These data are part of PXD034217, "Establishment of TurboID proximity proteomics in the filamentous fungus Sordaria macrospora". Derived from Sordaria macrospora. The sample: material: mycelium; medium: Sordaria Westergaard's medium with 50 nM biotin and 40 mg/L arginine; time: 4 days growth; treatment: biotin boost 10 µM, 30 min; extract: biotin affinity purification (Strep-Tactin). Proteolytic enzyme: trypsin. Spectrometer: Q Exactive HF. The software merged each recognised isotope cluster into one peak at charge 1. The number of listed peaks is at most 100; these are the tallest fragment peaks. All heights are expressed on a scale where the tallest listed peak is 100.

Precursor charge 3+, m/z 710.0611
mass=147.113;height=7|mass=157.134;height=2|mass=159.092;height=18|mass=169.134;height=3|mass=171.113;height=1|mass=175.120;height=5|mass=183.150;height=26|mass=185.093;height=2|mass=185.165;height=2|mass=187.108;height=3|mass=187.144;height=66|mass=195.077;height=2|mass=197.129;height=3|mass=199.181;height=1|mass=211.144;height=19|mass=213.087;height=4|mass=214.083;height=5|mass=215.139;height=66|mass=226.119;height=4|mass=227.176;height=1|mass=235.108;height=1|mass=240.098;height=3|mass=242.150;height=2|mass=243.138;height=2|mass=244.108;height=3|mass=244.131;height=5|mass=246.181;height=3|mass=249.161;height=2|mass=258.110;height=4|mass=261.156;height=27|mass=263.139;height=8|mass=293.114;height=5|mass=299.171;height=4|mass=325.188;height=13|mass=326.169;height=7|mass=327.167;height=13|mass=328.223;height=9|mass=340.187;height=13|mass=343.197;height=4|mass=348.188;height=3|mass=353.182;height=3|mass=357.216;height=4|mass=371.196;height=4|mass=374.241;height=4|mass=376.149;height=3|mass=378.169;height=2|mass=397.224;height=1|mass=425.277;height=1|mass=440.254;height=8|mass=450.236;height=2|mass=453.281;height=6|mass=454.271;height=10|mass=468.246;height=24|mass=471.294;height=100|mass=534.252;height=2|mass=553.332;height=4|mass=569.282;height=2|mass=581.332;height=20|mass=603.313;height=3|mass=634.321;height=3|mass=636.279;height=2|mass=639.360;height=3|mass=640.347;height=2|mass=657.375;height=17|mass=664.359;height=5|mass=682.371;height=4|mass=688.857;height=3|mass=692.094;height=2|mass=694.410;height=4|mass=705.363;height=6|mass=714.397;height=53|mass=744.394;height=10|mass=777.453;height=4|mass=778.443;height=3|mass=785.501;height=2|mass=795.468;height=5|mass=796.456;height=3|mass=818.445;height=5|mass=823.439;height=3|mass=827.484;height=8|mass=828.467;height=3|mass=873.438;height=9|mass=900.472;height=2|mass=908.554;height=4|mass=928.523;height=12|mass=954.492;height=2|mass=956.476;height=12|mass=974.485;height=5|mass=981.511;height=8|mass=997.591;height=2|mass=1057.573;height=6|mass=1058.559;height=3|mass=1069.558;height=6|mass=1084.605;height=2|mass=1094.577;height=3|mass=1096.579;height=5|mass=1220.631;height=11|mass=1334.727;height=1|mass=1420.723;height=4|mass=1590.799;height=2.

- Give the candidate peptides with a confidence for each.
  TLIPIEQLYETIGWPLNK
P(correct): 99%

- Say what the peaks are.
  y(1) 147.11, y(2) 261.16, y(3) 374.24, y(4) 471.29, y(5) 657.38, y(6) 714.40, y(7) 827.48, y(8) 928.52, y(9) 1057.57, y(10) 1220.63, y(13) 1590.80, b(2) 215.14, b(3) 328.22, b(4) 425.28, b(7) 795.47, b(8) 908.55, y(2)-NH3 244.13, y(3)-NH3 357.22, y(4)-H2O 453.28, y(4)-NH3 454.27, y(5)-NH3 640.35, b(2)-H2O 197.13, b(7)-H2O 777.45, b(7)-NH3 778.44, a(2) 187.14, IG internal 171.11, IP-CO internal 183.15, LI-CO internal 199.18, IP internal 211.14, LI internal 227.18, EQ-H2O internal 240.10, QL internal 242.15, GW internal 244.11, EQ internal 258.11, YE internal 293.11, PLN internal 325.19, PIE internal 340.19, IEQ-H2O internal 353.18, IEQ internal 371.20, WPL internal 397.22, PIEQ internal 468.25, PIEQL internal 581.33, PIEQLY internal 744.39, imm. W 159.09

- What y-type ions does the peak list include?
  y1, y2, y3, y4, y5, y6, y7, y8, y9, y10 and y13.

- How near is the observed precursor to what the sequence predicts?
  The theoretical value, m/z 710.0611, yields a relative error of -0.1 ppm.